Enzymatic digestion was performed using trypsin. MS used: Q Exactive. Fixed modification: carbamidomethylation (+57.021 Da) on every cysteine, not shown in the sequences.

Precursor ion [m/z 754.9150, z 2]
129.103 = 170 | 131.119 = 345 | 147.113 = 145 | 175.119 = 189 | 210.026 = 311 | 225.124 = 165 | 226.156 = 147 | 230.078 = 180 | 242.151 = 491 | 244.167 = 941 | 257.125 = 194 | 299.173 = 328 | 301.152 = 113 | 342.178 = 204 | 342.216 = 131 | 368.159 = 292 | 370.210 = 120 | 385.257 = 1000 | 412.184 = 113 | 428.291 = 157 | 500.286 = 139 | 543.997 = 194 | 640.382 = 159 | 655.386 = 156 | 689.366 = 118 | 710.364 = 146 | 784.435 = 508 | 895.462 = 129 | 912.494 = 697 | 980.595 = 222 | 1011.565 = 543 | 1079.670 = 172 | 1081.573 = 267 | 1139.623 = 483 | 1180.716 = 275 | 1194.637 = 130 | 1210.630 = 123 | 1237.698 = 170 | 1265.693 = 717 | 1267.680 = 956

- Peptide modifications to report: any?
  No modifications to list.

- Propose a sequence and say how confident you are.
  LQGAGAVQGNLDPLR
Conf.: near certain, 98%
Not ruled out: n/a

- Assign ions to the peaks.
  385.257  y3
1267.680  y13
912.494  y8
1011.565  y9
784.435  y7
242.151  b2
1139.623  y11
299.173  b3
257.125  internal QGA
175.119  y1
225.124  b2-NH3
500.286  y4
342.216  a4
895.462  y8-NH3
370.210  b4
689.366  y14-H2O^2
Probably mixed in: GGDVTVALRPDLAPK, charge 2, m/z 754.92; its peaks: y1 147.113, b3 230.078, y2 244.167, y4 428.291, y9 980.595, b11 1081.573, y11 1180.716, b13 1265.693